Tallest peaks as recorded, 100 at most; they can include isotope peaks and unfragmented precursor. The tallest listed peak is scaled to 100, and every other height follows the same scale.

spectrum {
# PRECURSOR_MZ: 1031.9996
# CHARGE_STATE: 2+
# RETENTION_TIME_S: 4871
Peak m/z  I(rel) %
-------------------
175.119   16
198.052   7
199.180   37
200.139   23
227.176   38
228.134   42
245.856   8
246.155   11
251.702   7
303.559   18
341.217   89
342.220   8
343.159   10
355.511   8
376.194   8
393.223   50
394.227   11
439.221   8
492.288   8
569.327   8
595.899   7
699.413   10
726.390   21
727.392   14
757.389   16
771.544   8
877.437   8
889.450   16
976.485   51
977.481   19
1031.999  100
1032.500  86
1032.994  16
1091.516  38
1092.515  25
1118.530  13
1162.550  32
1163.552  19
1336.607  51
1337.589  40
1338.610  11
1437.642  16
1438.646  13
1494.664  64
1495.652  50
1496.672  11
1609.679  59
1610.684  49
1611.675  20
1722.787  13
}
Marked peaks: y1 (175.119) | y2 (246.155) | y3 (393.223) | y4 (492.288) | y6 (726.390) | y7 (889.450) | y8 (976.485) | y9 (1091.516) | y10 (1162.550) | y11 (1336.607) | y12 (1437.642) | y13 (1494.664) | y14 (1609.679) | y15 (1722.787) | b2 (227.176) | b3 (341.217) | b5 (569.327) | b12 (1337.589) | y3-NH3 (376.194) | a2 (199.180) | prec++ (1031.999) | internal-LN-CO (200.139) | internal-LN (228.134) | internal-NLD (343.159) | b3 isotope (342.220) | y3 isotope (394.227) | y6 isotope (727.392) | y8 isotope (977.481) | prec++ isotope (1032.500) | prec++ 2nd isotope (1032.994) | y9 isotope (1092.515) | y10 isotope (1163.552) | y12 isotope (1438.646) | y14 isotope (1610.684) | y14 2nd isotope (1611.675)
Best candidate: LLNLDGTC(+71.04)ADSYSFVFAR
Confidence: almost certain
Modifications: propionamide on C8
Formula: C92H139N23O29S
Calculated monoisotopic mass: 2061.9830 Da
Error: +0.8 ppm
Backbone bonds with an ion: 15 of 17
Protein's organism: Bos taurus
Observed mass: 2061.985 Da

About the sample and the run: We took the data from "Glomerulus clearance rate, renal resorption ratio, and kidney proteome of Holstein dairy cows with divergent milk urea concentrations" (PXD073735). The sample under study is from Bos taurus. The protease used was trypsin. The experiment used Q Exactive HF as its mass spectrometer.